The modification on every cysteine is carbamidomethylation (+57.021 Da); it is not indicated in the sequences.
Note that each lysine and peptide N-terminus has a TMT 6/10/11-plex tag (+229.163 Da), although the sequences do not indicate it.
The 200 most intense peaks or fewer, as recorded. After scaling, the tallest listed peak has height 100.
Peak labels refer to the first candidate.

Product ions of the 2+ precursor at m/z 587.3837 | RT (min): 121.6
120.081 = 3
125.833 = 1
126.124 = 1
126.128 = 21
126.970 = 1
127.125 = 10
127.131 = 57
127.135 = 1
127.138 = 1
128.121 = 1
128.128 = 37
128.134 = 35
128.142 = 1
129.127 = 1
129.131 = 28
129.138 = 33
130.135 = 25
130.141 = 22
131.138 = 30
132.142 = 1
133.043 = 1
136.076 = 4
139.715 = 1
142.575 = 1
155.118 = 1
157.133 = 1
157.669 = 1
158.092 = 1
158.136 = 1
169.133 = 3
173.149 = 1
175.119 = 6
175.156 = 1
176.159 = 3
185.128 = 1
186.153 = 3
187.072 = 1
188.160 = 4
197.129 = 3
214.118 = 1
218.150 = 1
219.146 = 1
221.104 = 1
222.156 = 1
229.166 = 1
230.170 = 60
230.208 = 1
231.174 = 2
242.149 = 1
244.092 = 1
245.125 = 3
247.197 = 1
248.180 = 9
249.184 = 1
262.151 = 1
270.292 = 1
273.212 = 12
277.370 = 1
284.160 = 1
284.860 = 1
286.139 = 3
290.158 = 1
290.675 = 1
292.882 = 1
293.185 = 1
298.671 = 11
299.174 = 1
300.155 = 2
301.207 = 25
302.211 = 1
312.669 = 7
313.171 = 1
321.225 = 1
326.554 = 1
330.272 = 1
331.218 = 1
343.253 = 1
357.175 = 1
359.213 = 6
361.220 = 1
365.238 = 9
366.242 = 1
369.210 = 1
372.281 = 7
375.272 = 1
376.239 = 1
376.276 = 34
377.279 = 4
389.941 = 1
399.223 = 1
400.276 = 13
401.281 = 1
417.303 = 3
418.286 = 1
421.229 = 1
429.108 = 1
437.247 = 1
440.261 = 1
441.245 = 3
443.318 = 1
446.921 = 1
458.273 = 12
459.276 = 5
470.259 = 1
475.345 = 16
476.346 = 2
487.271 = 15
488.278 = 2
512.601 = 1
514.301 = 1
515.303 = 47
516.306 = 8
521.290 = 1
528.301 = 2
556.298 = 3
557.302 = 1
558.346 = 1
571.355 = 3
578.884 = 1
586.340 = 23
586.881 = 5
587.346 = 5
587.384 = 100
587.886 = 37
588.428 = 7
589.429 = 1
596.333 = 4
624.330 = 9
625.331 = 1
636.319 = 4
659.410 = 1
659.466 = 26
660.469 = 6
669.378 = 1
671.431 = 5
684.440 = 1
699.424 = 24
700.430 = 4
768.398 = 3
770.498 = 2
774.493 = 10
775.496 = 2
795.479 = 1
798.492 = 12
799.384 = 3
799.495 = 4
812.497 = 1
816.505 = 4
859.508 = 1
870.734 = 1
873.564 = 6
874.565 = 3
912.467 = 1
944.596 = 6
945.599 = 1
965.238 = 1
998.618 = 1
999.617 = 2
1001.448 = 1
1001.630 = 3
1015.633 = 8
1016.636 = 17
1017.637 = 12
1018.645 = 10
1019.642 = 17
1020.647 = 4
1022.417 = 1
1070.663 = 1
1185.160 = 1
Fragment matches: y1 (376.276), y2 (475.345), y4 (659.466), y5 (774.493), y6 (873.564), b1 (301.207), b2 (400.276), b3 (515.303), b5 (699.424), b6 (798.492), a1 (273.212), a2 (372.281), a5 (671.431), a6 (770.498), precursor++ (587.384), internal-AL-CO (157.133), internal-AL (185.128), internal-DA (187.072), internal-VDA (286.139), internal-DAL (300.155), internal-VDAL (399.223), tag ion (230.170), reporter (126.124), reporter (126.128), reporter (127.125), reporter (127.131), reporter (127.135), reporter (127.138), reporter (128.121), reporter (128.128), reporter (128.134), reporter (128.142), reporter (129.127), reporter (129.131), reporter (129.138), reporter (130.135), reporter (130.141), reporter (131.138), reporter 13C (132.142), tag ion 13C (231.174), b1 13C (302.211), y1 13C (377.279), b2 13C (401.281), y2 13C (476.346), b3 13C (516.306), precursor++ 13C (587.886), y4 13C (660.469), b5 13C (700.430), y5 13C (775.496), b6 13C (799.495), y6 13C (874.565)
Proposed peptide: AVDALVK
Chance of being right: 80%

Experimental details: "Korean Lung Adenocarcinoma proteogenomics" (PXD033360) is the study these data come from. Sample: Homo sapiens. Proteogenomic study of lung adenocarcinoma in never-smokers lacking EGFR and ALK alterations, integrating genome, transcriptome and TMT-based proteome and phosphoproteome of tumors and adjacent normal tissue. Tumors were classified into proliferation, immune, angiogenesis and metabolism subgroups with distinct outcomes. Each run is one high-pH fraction of a TMT 10-plex set mixing several patients' samples. Proteolytic enzyme: trypsin. Mass spectrometer Q Exactive, fragmentation HCD.